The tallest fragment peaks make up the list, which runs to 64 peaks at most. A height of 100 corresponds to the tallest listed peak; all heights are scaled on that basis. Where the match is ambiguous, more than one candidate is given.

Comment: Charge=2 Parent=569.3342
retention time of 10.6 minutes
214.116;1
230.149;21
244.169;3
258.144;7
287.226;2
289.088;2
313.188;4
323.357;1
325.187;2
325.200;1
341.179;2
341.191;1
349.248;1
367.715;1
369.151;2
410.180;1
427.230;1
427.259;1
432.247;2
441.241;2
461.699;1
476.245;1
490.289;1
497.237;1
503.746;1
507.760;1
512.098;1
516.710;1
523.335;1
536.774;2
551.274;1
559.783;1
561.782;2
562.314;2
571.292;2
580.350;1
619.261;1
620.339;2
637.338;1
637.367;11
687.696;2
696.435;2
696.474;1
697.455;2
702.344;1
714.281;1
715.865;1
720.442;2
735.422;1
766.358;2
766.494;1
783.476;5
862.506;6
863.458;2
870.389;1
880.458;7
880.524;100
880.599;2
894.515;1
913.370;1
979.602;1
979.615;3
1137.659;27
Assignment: [+57.0215]-TVPSKPLNPK (0.80)
Ion assignments:
| m/z | ion |
|---|---|
| 230.149 | a2 |
| 244.169 | y2 |
| 258.144 | b2 |
| 313.188 | int(PSK) |
| 325.187 | b6-18(2+) |
| 341.179 | y3-17 |
| 432.247 | y8-17(2+) |
| 637.367 | int(PSKPLN) |
| 696.435 | y6 |
| 783.476 | y7 |
| 862.506 | y8-18 |
| 880.524 | y8 |
| 894.515 | b8 |
| 979.602 | y9 |

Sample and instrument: enzyme=trypsin. Setup: autoflex, CID.